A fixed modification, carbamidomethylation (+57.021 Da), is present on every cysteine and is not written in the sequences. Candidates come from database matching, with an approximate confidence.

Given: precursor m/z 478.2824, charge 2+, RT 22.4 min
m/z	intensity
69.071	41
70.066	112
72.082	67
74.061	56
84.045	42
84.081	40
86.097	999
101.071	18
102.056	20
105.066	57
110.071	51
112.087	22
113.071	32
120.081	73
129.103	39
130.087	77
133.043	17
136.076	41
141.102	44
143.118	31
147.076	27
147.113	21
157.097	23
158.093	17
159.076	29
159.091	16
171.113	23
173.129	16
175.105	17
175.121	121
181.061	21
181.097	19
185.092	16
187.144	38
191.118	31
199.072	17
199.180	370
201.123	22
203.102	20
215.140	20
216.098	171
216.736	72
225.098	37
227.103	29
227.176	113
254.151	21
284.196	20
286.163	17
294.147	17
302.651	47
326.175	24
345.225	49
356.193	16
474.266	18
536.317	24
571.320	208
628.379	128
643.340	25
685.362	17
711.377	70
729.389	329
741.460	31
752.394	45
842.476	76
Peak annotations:
imm P	70.066
imm V	72.082
imm T	74.061
imm E-H2O	84.045
imm L/I	86.097
imm E	102.056
imm R-NH3	112.087
int LG-CO	143.118
y1-NH3+	158.093
int GT	159.076
int LG	171.113
y1+	175.121
a2+	199.180
int PE	227.103
b2+	227.176
b3+	284.196
y5++	286.163
y3+	345.225
y7-H2O++	356.193
y4+	474.266
y5+	571.320
y7-H2O+	711.377
y7+	729.389
y8+	842.476
Candidate: ILGTPEVAR [99%]
PTMs: none | Chemical formula: C42H74N12O13 | Calculated monoisotopic mass: 954.5498 Da | Error: +0.4 ppm | Matched intensity: 65% | Bond coverage: 7 of 8 | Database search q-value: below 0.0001 | Measured neutral mass: 954.550 Da | Residues whose order the peaks leave open: V7-A8

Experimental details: Sample source (organism): Echinococcus multilocularis. The sample: material: metacestode vesicle tissue; method: nanoLC C18, Q Exactive, data-dependent label-free. The digesting enzyme was trypsin. Ions fragmented via HCD.